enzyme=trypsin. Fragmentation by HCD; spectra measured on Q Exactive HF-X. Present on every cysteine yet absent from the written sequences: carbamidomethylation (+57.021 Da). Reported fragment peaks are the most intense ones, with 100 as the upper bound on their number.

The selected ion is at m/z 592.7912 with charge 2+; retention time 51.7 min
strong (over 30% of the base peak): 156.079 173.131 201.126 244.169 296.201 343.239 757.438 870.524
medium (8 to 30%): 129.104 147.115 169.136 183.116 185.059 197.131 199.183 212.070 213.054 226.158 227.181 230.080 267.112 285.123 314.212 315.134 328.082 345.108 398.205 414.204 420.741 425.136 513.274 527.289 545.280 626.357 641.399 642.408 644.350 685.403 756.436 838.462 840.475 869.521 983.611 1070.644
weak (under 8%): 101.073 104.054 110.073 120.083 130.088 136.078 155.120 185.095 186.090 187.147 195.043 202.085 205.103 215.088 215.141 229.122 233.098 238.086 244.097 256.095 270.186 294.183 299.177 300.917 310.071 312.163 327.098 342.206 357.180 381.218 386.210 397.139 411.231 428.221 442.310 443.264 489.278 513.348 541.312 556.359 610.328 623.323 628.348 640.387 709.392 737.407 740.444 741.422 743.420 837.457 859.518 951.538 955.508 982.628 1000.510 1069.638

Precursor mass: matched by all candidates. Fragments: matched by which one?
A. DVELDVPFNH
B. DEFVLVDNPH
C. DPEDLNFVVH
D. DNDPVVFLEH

It's D: DNDPVVFLEH.

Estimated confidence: 0.99
Labelled peaks:
* 296.201 = internal PVV
* 156.079 = y1
* 230.080 = b2
* 545.280 = y4
* 644.350 = y5
* 840.475 = y7
* 345.108 = b3
* 420.741 = y7^2+
* 285.123 = y2
* 328.082 = b3-NH3
* 398.205 = y3
* 425.136 = b4-NH3
* 267.112 = y2-H2O
* 213.054 = b2-NH3
* 212.070 = b2-H2O
* 685.403 = internal PVVFLE
* 743.420 = y6
* 110.073 = imm H
* 202.085 = a2
* 120.083 = imm F
* 411.231 = internal DPVV
* 556.359 = internal PVVFL
* 312.163 = internal DPV
* 327.098 = b3-H2O
* 955.508 = y8
* 489.278 = internal VFLE